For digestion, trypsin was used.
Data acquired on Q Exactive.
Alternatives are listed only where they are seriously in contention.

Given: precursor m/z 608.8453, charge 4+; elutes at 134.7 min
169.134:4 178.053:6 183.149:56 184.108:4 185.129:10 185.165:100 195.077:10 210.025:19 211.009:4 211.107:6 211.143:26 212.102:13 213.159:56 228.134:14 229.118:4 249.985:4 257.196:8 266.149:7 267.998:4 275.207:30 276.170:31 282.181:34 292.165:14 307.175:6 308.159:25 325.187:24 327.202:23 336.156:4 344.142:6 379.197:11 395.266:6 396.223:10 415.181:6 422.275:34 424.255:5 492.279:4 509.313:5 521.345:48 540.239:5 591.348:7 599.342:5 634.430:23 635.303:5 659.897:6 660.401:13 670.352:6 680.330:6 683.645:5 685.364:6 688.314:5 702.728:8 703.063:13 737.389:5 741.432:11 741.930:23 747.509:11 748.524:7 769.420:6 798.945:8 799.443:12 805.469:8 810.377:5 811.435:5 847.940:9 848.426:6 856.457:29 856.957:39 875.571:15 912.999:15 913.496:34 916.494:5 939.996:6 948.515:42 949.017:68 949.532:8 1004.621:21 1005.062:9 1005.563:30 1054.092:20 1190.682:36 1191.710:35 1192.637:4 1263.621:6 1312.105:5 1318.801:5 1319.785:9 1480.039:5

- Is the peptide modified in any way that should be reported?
  Modifications to report: none.

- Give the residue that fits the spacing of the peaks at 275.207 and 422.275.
  Gap 147.068: phenylalanine (F), residue mass 147.068.

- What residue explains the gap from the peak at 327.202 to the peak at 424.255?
  The residue mass of proline (P) is 97.053, which matches the gap of 97.053.

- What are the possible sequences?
  VLNPLAIDDYKWEQLIVFKK (secure)

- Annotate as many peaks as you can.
  183.149	internal PL-CO
184.108	internal NP-CO
185.129	internal LA
185.165	a_2
211.143	internal PL
212.102	internal NP
213.159	b_2
228.134	internal LN
229.118	internal ID
257.196	y_2-H2O
275.207	y_2
276.170	internal FK
282.181	internal PLA
292.165	internal YK
325.187	internal LNP
327.202	b_3
344.142	internal IDD
395.266	internal PLAI
396.223	internal NPLA
415.181	internal AIDD
422.275	y_3
424.255	b_4
521.345	y_4
591.348	b_6-NH3
634.430	y_5
659.897	y_10++
702.728	y_17+++
703.063	y_17+++ isotope
741.432	y_11++
747.509	y_6
798.945	y_12++
799.443	y_12++ isotope
847.940	y_13-NH3++
856.457	y_13++
856.957	y_13++ isotope
875.571	y_7
912.999	y_14++
939.996	y_15-NH3++
948.515	y_15++
949.017	y_15++ isotope
1004.621	y_8
1005.062	y_16++
1190.682	y_9
1318.801	y_10

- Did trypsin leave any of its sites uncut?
  Yes: after K11 and K19 (2 in all).